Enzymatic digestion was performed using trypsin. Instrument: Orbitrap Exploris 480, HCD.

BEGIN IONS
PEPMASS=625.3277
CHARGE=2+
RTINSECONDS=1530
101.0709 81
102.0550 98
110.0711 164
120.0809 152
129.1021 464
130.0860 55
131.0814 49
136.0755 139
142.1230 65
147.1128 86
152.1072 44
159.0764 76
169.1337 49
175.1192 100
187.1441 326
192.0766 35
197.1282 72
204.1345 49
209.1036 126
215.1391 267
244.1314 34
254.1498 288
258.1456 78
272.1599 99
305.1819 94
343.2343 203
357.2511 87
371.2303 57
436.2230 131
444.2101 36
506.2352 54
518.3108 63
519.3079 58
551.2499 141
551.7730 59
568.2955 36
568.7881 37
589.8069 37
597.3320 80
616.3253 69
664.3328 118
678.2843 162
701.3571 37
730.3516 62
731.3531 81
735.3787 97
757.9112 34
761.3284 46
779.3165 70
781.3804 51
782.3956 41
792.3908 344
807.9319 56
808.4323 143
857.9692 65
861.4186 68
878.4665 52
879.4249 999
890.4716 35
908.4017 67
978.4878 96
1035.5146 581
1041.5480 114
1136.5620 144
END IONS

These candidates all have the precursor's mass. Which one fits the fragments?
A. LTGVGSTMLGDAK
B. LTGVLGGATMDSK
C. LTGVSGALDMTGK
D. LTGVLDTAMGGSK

Option: C; peptide: LTGVSGALDMTGK. In terms of matched b and y ions, the counts are 11 for A, 9 for B, 15 for C and 9 for D.

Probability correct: 99%
Peak assignments: 129.1021 is y1-H2O; 130.0860 is y1-NH3; 131.0814 is internal TG-CO; 147.1128 is y1; 159.0764 is internal TG; 187.1441 is a2; 197.1282 is b2-H2O; 204.1345 is y2; 215.1391 is b2; 244.1314 is internal GVS; 254.1498 is b3-H2O; 258.1456 is internal TGV; 272.1599 is b3; 305.1819 is y3; 343.2343 is a4; 371.2303 is b4; 436.2230 is y4; 551.2499 is y5; 568.7881 is y12²⁺; 616.3253 is precursor-H2O²⁺; 664.3328 is y6; 792.3908 is y8; 861.4186 is y9-H2O; 879.4249 is y9; 978.4878 is y10; 1035.5146 is y11; 1136.5620 is y12